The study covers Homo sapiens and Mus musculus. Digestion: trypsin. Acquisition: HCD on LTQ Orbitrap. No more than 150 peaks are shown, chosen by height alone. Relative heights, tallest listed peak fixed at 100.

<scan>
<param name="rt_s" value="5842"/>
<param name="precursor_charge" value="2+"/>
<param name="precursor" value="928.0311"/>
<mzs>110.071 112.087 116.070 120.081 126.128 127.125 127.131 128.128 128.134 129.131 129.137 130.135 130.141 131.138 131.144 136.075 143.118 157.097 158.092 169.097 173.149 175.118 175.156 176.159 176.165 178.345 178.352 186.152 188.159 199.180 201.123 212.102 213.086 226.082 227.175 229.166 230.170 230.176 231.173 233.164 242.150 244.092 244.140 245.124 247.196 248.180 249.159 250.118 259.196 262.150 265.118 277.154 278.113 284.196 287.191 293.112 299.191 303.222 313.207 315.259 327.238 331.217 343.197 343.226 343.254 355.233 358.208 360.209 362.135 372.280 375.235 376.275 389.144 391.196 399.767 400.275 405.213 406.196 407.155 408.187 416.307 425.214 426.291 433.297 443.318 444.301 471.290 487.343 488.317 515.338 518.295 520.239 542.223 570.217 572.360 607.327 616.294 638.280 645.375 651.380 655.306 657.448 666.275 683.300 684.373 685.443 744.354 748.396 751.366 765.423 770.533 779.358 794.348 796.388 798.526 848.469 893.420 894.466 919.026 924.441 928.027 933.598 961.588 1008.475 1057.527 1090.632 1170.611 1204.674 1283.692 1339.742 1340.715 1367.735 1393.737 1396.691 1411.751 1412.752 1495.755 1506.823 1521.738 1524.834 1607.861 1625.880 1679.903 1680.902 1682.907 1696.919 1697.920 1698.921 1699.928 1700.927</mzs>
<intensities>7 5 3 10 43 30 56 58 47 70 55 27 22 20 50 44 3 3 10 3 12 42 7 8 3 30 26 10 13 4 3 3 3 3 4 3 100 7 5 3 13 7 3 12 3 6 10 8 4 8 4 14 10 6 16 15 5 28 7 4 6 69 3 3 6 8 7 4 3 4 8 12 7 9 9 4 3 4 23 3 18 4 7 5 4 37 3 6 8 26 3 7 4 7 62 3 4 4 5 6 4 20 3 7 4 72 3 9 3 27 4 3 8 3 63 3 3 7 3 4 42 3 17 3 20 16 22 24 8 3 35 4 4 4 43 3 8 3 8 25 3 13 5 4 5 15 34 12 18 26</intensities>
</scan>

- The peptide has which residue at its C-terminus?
  Residue: arginine (R).

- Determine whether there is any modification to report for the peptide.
  Yes, it carries a TMT 6/10/11-plex tag on the N-terminus.

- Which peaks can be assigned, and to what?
  y1 +R at 175.12 | y2 +S at 262.15 | y3 +L at 375.24 | y4 +L at 488.32 | y5 +Y at 651.38 | y6 +N at 765.42 | y7 +E at 894.47 | y8 +Y at 1057.53 | y9 +I at 1170.61 | y10 +I at 1283.69 | y11 +G at 1340.72 | y12 +A at 1411.75 | y13 +I at 1524.83 | b1 +(+229.16)-T at 331.22 | b2 +I at 444.30 | b3 +A at 515.34 | b4 +G at 572.36 | b5 +I at 685.44 | b6 +I at 798.53 | b7 +Y at 961.59 | b8 +E at 1090.63 | b9 +N at 1204.67 | b10 +Y at 1367.74 | y1-NH3 at 158.09 | y2-H2O at 244.14 | y2-NH3 at 245.12 | y3-NH3 at 358.21 | y4-NH3 at 471.29 | y6-NH3 at 748.40 | y12-H2O at 1393.74 | y13-H2O at 1506.82 | b2-H2O at 426.29 | a1 at 303.22 | a2 at 416.31 | a3 at 487.34 | a5 at 657.45 | a6 at 770.53 | a7 at 933.60 | a10 at 1339.74 | prec-H2O++ at 919.03 | prec++ at 928.03 | internal-II-CO at 199.18 | internal-LS at 201.12 | internal-EN-H2O at 226.08 | internal-II at 227.18 | internal-IAG at 242.15 | internal-EN at 244.09 | internal-IY-CO at 249.16 | internal-NY-CO at 250.12 | internal-YE-CO at 265.12 | internal-IY at 277.15 | internal-NY at 278.11 | internal-GII at 284.20 | internal-YE at 293.11 | internal-IAGI at 355.23 | internal-YEN-H2O at 389.14 | internal-NYL at 391.20 | internal-IYE at 406.20 | internal-YEN at 407.16 | internal-IYEN at 520.24 | internal-YENY at 570.22 | imm. R-NH3 at 112.09 | imm. Y at 136.08 | cleaved tag at 230.17 | reporter at 126.13 | reporter at 127.13 | reporter at 127.13 | reporter at 128.13 | reporter at 128.13 | reporter at 129.13 | reporter at 129.14 | reporter at 130.14 | reporter at 130.14 | reporter at 131.14 | reporter at 131.14 | cleaved tag isotope at 231.17 | y12 isotope at 1412.75

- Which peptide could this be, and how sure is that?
  (+229.16)-TIAGIIYENYLLSR
Confidence: secure
Could also be: -

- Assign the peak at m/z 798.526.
  Peak m/z 798.526 -> b6: the first 6 residues (TIAGII), charge 1+.

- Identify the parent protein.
  Protein strawberry notch homolog 1 (SBNO1, A3KN83, Homo sapiens), residues 330 to 343 (other genes whose proteins hold it: 1).

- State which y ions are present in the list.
  y1, y2, y3, y4, y5, y6, y7, y8, y9, y10, y11, y12 and y13.